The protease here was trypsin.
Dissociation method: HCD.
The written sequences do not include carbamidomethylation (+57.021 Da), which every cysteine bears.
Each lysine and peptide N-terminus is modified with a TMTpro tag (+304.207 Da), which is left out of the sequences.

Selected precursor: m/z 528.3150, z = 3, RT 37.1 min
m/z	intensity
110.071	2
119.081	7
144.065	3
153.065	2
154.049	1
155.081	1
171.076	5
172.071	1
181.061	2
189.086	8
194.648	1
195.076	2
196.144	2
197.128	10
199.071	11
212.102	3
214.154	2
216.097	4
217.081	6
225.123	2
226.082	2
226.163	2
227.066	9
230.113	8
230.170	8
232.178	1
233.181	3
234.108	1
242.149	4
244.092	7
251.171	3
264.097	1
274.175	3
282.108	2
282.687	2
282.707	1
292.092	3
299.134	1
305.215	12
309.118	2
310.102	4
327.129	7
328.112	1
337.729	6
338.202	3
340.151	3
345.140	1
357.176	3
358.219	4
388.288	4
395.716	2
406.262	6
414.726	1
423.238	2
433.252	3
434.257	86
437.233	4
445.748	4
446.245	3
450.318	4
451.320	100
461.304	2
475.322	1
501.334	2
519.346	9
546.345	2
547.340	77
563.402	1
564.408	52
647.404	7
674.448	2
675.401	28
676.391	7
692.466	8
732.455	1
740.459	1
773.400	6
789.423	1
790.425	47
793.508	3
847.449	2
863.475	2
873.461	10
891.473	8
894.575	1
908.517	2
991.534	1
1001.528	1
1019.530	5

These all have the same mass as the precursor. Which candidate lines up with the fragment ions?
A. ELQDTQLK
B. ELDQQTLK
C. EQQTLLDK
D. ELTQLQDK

Option: A; peptide: ELQDTQLK. In terms of matched b and y ions, the counts are 12 for A, 9 for B, 3 for C and 4 for D.

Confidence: secure, 99%
Peak annotations: internal DT-CO (189.086); internal DT-H2O (199.071); internal TQ-H2O (212.102); internal LQ-CO (214.154); internal QD-CO (216.097); internal DT (217.081); y1++ (226.163); internal TQ (230.113); internal LQ (242.149); internal QD (244.092); y2++ (282.707); intact tag (305.215); internal QDT-H2O (327.129); internal QDT (345.140); internal LQD (357.176); a1 (406.262); b1 (434.257); y1 (451.320); a2 (519.346); b2 (547.340); y2 (564.408); a3 (647.404); y3-H2O (674.448); b3 (675.401); y3 (692.466); b4-NH3 (773.400); b4 (790.425); y4 (793.508); a5 (863.475); b5-H2O (873.461); b5 (891.473); a6 (991.534); b6-H2O (1001.528); b6 (1019.530)